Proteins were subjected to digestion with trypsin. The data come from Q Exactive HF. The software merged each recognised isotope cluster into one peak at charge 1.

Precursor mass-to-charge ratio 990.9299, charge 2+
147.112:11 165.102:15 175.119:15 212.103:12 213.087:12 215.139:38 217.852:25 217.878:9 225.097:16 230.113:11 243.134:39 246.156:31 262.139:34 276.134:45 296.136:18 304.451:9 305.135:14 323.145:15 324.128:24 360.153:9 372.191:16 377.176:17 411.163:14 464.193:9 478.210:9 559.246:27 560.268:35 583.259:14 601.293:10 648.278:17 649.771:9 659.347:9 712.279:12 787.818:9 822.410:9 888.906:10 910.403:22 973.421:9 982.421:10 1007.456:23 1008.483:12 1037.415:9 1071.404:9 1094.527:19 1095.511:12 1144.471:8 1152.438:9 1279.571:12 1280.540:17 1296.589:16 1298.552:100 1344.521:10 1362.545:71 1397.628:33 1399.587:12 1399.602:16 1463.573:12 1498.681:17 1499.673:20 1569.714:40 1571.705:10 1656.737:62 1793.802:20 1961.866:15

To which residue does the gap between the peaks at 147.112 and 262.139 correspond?
For a gap of 115.027, the match is aspartate (D), with residue mass 115.027.

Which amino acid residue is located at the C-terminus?
K, that is, lysine.

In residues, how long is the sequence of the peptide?
The peptide has 17 residues.

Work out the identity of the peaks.
y(12)-CH4SO (1298.55); y(12) (1362.55); b(2) (243.13); a(2) (215.14); y(2) (262.14); int. GHT (296.14); y(6)-CH4SO (648.28); b(3)-H2O (372.19); y(6) (712.28); y(13) (1463.57); y(13)-CH4SO (1399.59); y(1) (147.11); y(12)-H2O (1344.52); p-NH3²⁺ (982.42); b(5)-H2O (601.29); y(9) (1071.40); y(4) (478.21); y(14)-NH3²⁺ (787.82); y(10)-CH4SO (1144.47)

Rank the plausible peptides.
ELFQTPGHTEESM[+15.9949]TDDK [near certain]

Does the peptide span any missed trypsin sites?
None present.

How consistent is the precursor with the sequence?
The error is +1.7 ppm, given a calculated m/z of 990.9282.

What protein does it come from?
Proliferation marker protein Ki-67 (MKI67, P46013), residues 1959 to 1975.